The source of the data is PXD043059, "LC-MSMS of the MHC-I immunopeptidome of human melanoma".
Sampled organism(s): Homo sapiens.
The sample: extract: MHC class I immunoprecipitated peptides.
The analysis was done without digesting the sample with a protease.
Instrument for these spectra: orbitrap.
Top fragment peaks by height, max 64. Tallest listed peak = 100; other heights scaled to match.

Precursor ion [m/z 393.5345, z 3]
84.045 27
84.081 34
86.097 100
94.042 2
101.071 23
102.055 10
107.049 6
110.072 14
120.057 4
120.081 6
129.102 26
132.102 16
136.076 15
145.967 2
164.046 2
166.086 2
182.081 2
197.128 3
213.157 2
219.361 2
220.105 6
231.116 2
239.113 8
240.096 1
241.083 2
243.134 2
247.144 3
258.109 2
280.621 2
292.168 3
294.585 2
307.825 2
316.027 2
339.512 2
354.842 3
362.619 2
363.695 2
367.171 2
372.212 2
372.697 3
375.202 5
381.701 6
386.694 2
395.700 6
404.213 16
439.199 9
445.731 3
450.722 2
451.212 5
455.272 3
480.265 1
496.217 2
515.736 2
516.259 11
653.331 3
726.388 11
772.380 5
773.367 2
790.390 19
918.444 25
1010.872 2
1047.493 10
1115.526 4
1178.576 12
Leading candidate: KYM[+15.9949]LTHQEL, probability 0.99
Modifications: oxidation on M3
Chemical formula: C52H83N13O16S
Calculated monoisotopic mass: 1177.5801 Da
Precursor error: +1.3 ppm
Species: Homo sapiens
Residues the ladder does not order: K1-Y2, L4-T5
Fragment annotation:
- immonium E-H2O, 84.05
- immonium K-NH3, 84.08
- immonium L/I, 86.10
- immonium Q, 101.07
- immonium E, 102.06
- immonium H, 110.07
- y1, 132.10
- immonium Y, 136.08
- b3^2, 220.11
- internal TH, 239.11
- internal QE-H2O, 240.10
- y2-H2O, 243.13
- internal QE, 258.11
- b2, 292.17
- internal THQ, 367.17
- b3-CH4SO, 375.20
- b6-H2O^2, 386.69
- b6^2, 395.70
- b3, 439.20
- b7-H2O^2, 450.72
- b7-NH3^2, 451.21
- internal THQE, 496.22
- b8-NH3^2, 515.74
- b5, 653.33
- b6-CH4SO, 726.39
- b6-H2O, 772.38
- b6-NH3, 773.37
- b6, 790.39
- b7, 918.44
- b8, 1047.49